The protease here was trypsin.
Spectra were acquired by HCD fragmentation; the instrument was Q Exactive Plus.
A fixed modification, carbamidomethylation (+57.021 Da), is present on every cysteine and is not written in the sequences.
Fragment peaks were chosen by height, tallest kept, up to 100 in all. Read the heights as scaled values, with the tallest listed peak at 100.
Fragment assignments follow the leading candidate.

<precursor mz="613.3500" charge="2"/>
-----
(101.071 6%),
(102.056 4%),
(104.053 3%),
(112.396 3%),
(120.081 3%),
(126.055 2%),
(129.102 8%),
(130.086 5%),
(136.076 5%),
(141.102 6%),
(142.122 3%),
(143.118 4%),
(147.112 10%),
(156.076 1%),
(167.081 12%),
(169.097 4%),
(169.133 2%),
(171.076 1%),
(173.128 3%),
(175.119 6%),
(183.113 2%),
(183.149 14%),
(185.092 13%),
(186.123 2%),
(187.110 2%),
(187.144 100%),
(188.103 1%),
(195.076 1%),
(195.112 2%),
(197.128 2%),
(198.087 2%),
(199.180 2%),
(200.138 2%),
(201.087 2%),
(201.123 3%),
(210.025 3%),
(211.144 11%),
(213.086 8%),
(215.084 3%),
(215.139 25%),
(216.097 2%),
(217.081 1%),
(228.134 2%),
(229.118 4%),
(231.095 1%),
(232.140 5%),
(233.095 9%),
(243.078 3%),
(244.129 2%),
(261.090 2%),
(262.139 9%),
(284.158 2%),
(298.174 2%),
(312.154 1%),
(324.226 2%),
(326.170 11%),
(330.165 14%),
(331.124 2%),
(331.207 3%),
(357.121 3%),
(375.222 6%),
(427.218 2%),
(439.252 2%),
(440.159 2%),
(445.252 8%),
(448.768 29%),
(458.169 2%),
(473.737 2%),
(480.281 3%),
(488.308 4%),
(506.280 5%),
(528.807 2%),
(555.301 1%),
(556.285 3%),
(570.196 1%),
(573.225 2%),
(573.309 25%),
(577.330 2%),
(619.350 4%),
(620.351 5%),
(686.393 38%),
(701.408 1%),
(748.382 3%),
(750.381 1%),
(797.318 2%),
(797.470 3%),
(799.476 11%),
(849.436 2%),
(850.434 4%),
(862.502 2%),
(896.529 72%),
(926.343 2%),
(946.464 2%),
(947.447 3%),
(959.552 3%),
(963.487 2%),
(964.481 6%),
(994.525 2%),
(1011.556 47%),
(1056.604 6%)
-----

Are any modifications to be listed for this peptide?
No.

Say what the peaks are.
175.119 = y1, 232.140 = y2, 331.207 = y3, 445.252 = y4, 573.309 = y5, 686.393 = y6, 799.476 = y7, 896.529 = y8, 448.768 = y8²⁺, 1011.556 = y9, 506.280 = y9²⁺, 215.139 = b2, 330.165 = b3, 427.218 = b4, 556.285 = y5-NH3, 994.525 = y9-NH3, 197.128 = b2-H2O, 312.154 = b3-H2O, 187.144 = a2, 183.149 = internal PI-CO, 185.092 = internal DP-CO, 201.123 = internal ID-CO, 211.144 = internal PI, 213.086 = internal DP, 229.118 = internal ID, 324.226 = internal PII, 326.170 = internal IDP, 439.252 = internal IDPI, 101.071 = Imm-Q

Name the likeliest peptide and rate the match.
TIDPIIQNVGR
Probability: 99%
Likely co-fragmented peptide: EMNTEMLLDK [z=2] - 147.112 = y1, 261.090 = b2, 262.139 = y2, 375.222 = y3, 488.308 = y4, 619.350 = y5, 849.436 = y7